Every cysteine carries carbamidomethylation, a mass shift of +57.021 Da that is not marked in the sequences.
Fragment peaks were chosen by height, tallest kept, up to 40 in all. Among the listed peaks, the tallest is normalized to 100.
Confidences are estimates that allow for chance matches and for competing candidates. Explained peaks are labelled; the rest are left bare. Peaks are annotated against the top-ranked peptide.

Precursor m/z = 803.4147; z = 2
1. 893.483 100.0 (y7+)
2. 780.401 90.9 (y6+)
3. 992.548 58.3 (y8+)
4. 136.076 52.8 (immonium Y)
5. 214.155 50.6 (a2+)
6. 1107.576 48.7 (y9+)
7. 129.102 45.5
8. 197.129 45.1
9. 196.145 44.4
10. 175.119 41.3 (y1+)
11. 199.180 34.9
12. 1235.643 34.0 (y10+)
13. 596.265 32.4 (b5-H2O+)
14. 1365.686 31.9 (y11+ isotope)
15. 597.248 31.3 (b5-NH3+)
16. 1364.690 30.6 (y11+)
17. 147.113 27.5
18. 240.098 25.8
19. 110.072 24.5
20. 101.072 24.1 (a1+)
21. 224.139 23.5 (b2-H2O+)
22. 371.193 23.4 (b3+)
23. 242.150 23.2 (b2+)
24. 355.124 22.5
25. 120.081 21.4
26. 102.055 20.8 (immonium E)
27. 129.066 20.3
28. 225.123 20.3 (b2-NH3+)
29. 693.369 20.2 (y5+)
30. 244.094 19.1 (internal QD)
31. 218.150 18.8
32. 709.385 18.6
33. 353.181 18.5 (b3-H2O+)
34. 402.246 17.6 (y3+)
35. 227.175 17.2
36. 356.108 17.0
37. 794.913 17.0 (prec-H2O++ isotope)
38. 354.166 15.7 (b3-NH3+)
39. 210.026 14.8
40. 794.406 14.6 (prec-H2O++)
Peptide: QLEQDVLSYQNLR (0.99)
Modifications: none | Elemental formula: C69H112N20O24 | Precursor mass error: -0.6 ppm | Share of listed intensity explained: 68% | Protein match: CDK5 regulatory subunit-associated protein 2 (CDK5RAP2, Q96SN8) | Position in protein: 593-605 | Species: Homo sapiens

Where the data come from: Sample from Homo sapiens. Experimental condition: material: purified centrosomes; extract: centrosome fraction; method: nanoLC-MS/MS, Q Exactive. Proteins were digested with trypsin. Precursors were fragmented using HCD.